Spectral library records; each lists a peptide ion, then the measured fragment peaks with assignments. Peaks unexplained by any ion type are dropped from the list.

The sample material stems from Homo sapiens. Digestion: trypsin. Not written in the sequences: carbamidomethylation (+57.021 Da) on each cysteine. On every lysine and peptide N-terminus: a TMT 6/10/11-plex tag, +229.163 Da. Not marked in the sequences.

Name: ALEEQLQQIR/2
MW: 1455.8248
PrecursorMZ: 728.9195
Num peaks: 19
101.071 29 immonium Q
158.092 24 y1-NH3
175.119 50 y1
230.171 100 intact tag
242.150 10 internal QL
273.212 30 a1
301.206 54 b1
386.295 9 a2
414.290 27 b2
416.256 9 y3
543.333 44 b3
657.400 9 y5
672.381 46 b4
785.472 14 y6
800.433 65 b5
913.523 30 b6
1041.586 15 b7
1156.626 55 y9
1169.615 9 b8
Conf.: near certain, 99%

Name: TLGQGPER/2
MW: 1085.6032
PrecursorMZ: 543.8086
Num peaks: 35
101.071 5 immonium Q
112.087 16 immonium R-NH3
155.081 10 internal GP
157.108 4 y1-H2O
158.092 18 y1-NH3
175.119 100 y1
186.087 4 internal GQ
199.108 8 internal PE-CO
227.103 16 internal PE
230.170 54 intact tag
266.114 4 internal GPE-H2O
284.124 10 internal GPE
287.136 4 y2-NH3
303.223 19 a1
331.218 40 b1
384.188 27 y3-NH3
401.214 10 y3
416.306 9 a2
426.290 4 b2-H2O
441.209 28 y4-NH3
444.302 25 b2
458.236 17 y4
501.324 38 b3
569.271 4 y5-NH3
586.291 5 y5
601.386 19 a4
626.291 8 y6-NH3
629.382 45 b4
643.316 24 y6
658.408 6 a5
668.397 8 b5-H2O
669.376 14 b5-NH3
686.404 67 b5
739.373 5 y7-NH3
756.400 34 y7
Conf.: near certain, 99%

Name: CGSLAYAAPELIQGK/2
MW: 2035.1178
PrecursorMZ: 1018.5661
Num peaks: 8
230.171 100 intact tag
433.298 64 y2
534.254 77 b3
647.341 51 b4
718.371 71 b5
881.442 66 b6
952.462 58 b7
1013.628 56 y7
Conf.: near certain, 99%

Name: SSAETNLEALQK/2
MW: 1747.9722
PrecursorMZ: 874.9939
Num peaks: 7
230.170 100 intact tag
376.275 19 y1
604.315 25 b4
688.459 20 y4
817.496 14 y5
819.413 19 b6
1245.651 16 b10
Conf.: near certain, 99%

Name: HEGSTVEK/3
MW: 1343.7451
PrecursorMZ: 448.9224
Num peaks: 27
102.055 21 immonium E
110.071 8 immonium H
169.060 3 internal EG-H2O
173.129 11 internal TV-CO
184.118 3 b1²⁺
187.071 3 internal EG
201.123 6 internal TV
230.170 53 intact tag
248.639 3 b2²⁺
277.150 21 b3²⁺
311.661 12 b4-H2O²⁺
320.666 3 b4²⁺
339.233 8 a1
362.183 5 b5-H2O²⁺
367.229 55 b1
376.276 60 y1
487.308 24 y2-H2O
496.273 17 b2
505.318 100 y2
553.293 26 b3
604.387 25 y3
612.326 7 a4
622.313 14 b4-H2O
640.324 19 b4
713.377 8 a5
723.363 19 b5-H2O
741.367 9 b5
Conf.: near certain, 99%

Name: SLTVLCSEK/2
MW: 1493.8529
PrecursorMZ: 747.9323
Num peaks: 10
230.170 100 intact tag
317.202 34 b1
376.277 26 y1
430.286 9 b2
531.332 29 b3
592.349 7 y3
630.406 14 b4
743.487 12 b5
752.381 14 y4
865.467 32 y5
Conf.: near certain, 99%